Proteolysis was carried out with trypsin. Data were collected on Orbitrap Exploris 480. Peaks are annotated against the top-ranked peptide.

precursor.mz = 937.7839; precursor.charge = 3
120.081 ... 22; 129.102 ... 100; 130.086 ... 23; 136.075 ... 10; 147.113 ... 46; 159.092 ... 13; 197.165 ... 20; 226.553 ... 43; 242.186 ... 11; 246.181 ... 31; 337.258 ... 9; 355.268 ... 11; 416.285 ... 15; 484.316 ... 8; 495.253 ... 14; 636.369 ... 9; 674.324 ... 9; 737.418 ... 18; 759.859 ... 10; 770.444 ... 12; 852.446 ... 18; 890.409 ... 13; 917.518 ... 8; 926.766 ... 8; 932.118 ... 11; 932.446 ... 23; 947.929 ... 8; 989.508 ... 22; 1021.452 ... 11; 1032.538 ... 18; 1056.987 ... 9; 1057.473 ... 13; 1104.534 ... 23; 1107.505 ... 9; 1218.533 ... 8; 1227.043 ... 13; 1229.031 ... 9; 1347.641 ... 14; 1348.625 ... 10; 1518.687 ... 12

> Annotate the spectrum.
y1 147.113, y2 246.181, y4 416.285, y6 636.369, y7 737.418, y8 852.446, y9 989.508, y9^2 495.253, y10 1104.534, y12 1347.641, y12^2 674.324, y14 1518.687, y14^2 759.859, y16^2 890.409, y17^2 947.929, y18^2 1021.452, y19^2 1056.987, y20^2 1107.505, y22^2 1229.031, b2 242.186, b3 355.268, b4 484.316, b7 770.444, b8 917.518, b9 1032.538, b22^2 1227.043, y1-H2O 129.102, y1-NH3 130.086, b3-H2O 337.258, b22-NH3^2 1218.533, p-NH3^3 932.118, Imm-F 120.081, Imm-Y 136.075, Imm-W 159.092, p-NH3^3 13C 932.446

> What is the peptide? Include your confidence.
KLLENTAFDFNGNGWDHDTGYGLVK (prob. 99%)

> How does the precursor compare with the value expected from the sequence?
The m/z should be 937.7839 in theory, so the error is 0.0 ppm.